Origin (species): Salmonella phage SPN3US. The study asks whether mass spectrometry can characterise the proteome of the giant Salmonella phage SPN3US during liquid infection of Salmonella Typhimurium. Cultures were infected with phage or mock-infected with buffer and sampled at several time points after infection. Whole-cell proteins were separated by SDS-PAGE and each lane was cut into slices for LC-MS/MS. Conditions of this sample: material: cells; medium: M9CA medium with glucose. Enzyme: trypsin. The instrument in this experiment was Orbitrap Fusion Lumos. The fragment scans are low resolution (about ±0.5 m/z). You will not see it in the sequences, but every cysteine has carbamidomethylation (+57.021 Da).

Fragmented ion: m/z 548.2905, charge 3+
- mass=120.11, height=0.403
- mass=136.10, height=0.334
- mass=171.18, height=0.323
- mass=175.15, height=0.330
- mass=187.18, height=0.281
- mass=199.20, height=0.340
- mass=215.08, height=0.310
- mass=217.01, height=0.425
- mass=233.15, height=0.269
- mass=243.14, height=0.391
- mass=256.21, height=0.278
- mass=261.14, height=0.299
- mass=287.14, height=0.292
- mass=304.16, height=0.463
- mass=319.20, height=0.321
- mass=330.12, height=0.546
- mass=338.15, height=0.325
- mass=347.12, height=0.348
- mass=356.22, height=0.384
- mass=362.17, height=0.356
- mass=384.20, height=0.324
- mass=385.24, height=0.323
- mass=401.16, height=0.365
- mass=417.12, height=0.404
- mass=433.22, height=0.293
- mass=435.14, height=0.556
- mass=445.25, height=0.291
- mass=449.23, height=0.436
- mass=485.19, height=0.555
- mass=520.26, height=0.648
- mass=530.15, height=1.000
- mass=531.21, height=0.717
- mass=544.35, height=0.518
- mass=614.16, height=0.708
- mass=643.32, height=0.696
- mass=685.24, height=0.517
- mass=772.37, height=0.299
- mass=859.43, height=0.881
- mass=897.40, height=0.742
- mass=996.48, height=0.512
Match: [+26.0157]-ESIEEAVSEVVNALK (fairly high)
Monoisotopic mass: 1641.8461 Da
Explained intensity: 31%
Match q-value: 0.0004
Precursor neutral mass: 1641.850 Da
Order not shown by the fragments: E1-I3, N12-K15
Peak assignments: 215.08 a2 | 338.15 b3-H2O | 356.22 b3 | 445.25 y4 | 485.19 b4 | 544.35 y5 | 614.16 b5 | 643.32 y6 | 685.24 b6 | 772.37 y7 | 859.43 y8